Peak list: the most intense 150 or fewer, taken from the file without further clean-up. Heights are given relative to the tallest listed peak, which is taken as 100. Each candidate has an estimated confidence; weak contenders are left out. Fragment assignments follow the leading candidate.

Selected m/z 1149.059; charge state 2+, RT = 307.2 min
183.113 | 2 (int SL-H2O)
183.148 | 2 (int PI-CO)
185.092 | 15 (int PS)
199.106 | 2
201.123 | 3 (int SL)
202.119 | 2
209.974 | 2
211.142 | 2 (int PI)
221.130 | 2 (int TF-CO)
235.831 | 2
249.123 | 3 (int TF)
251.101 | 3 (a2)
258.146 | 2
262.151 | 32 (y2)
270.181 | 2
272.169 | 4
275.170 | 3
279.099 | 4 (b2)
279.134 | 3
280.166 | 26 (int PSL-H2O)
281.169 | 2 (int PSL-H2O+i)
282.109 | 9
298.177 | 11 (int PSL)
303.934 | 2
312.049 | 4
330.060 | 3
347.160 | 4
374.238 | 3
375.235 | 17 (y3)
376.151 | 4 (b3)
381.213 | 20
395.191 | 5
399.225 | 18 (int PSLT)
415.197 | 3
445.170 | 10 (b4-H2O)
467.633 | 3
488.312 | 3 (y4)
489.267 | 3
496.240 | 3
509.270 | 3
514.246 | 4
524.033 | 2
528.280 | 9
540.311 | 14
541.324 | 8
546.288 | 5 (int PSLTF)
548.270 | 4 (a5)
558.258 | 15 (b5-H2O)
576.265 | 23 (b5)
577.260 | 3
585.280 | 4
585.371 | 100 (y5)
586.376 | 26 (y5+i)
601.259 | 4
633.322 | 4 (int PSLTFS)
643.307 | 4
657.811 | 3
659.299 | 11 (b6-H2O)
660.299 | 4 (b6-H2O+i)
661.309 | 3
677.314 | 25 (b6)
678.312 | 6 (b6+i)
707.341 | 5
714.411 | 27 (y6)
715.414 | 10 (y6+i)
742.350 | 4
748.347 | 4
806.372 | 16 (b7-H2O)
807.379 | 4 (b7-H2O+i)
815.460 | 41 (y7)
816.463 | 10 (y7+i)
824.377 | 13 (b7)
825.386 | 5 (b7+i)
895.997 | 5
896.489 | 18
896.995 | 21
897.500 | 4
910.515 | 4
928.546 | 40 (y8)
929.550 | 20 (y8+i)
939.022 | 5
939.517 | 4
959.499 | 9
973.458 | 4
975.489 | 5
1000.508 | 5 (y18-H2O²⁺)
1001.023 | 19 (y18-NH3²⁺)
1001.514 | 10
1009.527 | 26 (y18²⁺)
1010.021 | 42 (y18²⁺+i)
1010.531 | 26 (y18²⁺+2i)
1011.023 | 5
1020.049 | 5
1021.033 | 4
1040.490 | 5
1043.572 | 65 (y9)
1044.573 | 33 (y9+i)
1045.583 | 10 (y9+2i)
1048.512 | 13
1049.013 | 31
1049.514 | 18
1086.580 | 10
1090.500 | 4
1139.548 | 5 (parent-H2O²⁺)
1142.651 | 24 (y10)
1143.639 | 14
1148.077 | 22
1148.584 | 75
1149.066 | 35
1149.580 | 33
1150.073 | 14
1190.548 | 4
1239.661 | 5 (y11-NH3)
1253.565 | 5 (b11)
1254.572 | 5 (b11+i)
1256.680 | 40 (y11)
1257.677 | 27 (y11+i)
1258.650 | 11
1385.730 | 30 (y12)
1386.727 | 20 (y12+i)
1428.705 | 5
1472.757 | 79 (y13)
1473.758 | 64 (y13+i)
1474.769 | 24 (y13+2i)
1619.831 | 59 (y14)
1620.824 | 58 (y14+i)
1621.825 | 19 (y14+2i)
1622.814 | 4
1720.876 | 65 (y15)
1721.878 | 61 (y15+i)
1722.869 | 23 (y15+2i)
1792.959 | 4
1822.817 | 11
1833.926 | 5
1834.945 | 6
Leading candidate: YDPSLTFSENVDLTEPIISR picked at isotope +1 - 0.90
PTMs: none; Formula: C102H158N24O36; Monoisotopic mass: 2295.1271 Da; Matched intensity: 71%; Cleavages seen: 16 of 19; From protein: DNA replication licensing factor MCM2 (MCM2, P49736)

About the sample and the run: The sample derives from Homo sapiens. Recorded for this sample: material: cell lysate tryptic digest; method: 1D RP UHPLC-MS/MS, 480 min gradient. Enzyme used for proteolysis: trypsin. Dissociation method: HCD.